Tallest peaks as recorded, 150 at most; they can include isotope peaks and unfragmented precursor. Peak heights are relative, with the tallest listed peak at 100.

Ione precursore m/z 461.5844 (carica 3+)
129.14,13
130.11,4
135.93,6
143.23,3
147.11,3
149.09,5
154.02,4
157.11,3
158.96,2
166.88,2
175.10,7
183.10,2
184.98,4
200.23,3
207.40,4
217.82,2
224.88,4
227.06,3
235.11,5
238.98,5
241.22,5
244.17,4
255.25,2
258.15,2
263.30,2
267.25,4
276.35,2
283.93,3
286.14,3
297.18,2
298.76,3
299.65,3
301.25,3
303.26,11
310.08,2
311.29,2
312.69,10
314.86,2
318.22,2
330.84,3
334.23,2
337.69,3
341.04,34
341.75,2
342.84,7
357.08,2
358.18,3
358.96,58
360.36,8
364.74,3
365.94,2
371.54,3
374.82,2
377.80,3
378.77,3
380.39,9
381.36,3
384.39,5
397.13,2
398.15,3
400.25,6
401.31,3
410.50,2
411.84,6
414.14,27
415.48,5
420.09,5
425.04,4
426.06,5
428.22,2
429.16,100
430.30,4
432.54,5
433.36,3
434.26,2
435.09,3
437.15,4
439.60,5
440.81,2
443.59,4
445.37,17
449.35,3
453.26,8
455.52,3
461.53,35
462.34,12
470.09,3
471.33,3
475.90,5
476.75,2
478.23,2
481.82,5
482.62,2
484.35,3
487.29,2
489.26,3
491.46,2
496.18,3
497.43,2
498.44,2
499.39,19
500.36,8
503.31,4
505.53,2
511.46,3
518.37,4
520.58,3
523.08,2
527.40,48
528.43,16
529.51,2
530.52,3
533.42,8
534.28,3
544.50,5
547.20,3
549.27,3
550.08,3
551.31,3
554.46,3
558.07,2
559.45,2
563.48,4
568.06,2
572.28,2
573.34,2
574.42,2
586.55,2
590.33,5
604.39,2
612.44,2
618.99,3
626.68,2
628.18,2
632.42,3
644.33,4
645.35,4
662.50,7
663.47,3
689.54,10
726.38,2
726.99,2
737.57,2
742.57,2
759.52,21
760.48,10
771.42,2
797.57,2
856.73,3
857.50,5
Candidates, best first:
  REQLPPETEKR: very high
Modified residues: none; Elemental formula: C58H99N19O20; Intensity explained: 31%; Cleavages seen: 5 of 10; Protein match: PrkA family serine protein kinase (BK022_07615, A0A1S1P685); Residues the ladder does not order: R1-L4, T8-E9, K10-R11
Peak annotations: 129.14 is a1, 303.26 is y2, 312.69 is b5++, 380.39 is y6++, 429.16 is y7++, 499.39 is a4, 527.40 is b4, 528.43 is b4 M+1, 533.42 is y4, 534.28 is y4 M+1, 662.50 is y5, 663.47 is y5 M+1, 759.52 is y6, 760.48 is y6 M+1

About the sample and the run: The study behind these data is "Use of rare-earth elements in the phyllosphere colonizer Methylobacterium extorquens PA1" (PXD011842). Species sampled: Methylorubrum extorquens PA1. Protease for the digest: trypsin. Instrument = Orbitrap Fusion; fragmentation = HCD. The fragment scans are low resolution (about ±0.5 m/z).